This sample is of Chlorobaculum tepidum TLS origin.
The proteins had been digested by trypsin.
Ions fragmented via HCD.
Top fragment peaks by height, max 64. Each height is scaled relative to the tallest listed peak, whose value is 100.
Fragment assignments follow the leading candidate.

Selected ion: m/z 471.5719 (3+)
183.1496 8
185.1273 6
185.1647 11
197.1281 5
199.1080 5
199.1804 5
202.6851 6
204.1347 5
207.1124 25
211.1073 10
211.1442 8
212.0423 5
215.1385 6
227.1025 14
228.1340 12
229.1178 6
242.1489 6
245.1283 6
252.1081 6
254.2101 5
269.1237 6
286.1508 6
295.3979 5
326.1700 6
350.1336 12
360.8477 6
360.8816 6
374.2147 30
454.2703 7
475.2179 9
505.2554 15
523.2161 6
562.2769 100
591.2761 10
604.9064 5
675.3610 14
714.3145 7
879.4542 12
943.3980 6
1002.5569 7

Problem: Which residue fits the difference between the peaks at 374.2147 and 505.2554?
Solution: The spacing of 131.0407 matches methionine (M), whose residue mass is 131.0405.

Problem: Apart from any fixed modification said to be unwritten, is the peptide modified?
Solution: No modification to report.

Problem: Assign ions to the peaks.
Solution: [(374.2147, "y3 +AQR"), (505.2554, "y4 +M"), (562.2769, "y5 +G"), (675.3610, "y6 +L"), (879.4542, "y8 +GF"), (350.1336, "b3 +AYD"), (591.2761, "b6 +ALG"), (286.1508, "y2-NH3"), (207.1124, "a2"), (185.1273, "internal AL"), (242.1489, "internal ALG")]

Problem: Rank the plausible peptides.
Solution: AYDALGFLGMAQR
Posterior probability: 0.99
Other candidates: none close

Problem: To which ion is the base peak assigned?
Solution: You are looking at y5 at m/z 562.2769, which corresponds to the last 5 residues (GMAQR), charge 1+.

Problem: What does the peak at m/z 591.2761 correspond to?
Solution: That peak, m/z 591.2761, is b6: the first 6 residues (AYDALG), charge 1+.

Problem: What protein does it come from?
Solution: thioredoxin-dependent peroxiredoxin (bcp-2, Q8KAZ7), residues 100 to 112.